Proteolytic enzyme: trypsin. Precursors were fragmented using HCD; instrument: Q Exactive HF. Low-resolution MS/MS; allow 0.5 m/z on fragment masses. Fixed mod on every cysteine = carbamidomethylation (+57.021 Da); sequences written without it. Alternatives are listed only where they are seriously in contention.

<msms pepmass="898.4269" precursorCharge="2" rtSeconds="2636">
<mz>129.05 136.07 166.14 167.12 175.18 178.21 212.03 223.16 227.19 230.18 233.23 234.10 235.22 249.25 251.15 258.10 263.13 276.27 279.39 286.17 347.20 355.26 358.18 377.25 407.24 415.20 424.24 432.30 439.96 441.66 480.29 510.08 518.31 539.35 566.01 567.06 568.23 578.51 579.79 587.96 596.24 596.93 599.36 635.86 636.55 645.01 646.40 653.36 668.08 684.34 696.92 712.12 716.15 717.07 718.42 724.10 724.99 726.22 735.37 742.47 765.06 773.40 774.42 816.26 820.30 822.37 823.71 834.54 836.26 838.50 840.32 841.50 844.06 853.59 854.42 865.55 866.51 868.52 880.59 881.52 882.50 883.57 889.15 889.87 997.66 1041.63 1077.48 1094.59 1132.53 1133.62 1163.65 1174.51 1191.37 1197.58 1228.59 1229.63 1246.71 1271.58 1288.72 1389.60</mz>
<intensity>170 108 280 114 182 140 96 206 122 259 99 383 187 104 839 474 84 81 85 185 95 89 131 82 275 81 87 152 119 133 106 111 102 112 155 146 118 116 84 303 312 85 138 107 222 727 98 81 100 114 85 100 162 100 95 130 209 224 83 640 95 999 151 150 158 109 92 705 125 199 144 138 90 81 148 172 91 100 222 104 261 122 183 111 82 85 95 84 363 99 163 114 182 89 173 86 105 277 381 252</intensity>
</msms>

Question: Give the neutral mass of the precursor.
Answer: 1794.839 Da, from (m/z − 1.00728) × 2.

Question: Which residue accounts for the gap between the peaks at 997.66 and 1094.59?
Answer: The residue matching the gap of 96.93 is proline (P), residue mass 97.05.

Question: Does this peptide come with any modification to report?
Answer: No, none to report.

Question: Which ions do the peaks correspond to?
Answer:
  175.18 y1
  432.30 y3
  735.37 y5
  882.50 y6
  997.66 y7
  1094.59 y8
  596.24 y9++
  1288.72 y10
  645.01 y10++
  724.99 y11++
  773.40 y12++
  251.15 b2
  415.20 y3-NH3
  718.42 y5-NH3
  233.23 b2-H2O
  684.34 b6-H2O
  223.16 a2
  480.29 a4
  883.57 y6 M+1

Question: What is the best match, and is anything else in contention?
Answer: LHPCPPPDFFRPCR
Certainty: 99%

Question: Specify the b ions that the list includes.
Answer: b2.

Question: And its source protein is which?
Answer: Nucleolar protein 6 (NOL6, Q9H6R4), residues 253 to 266.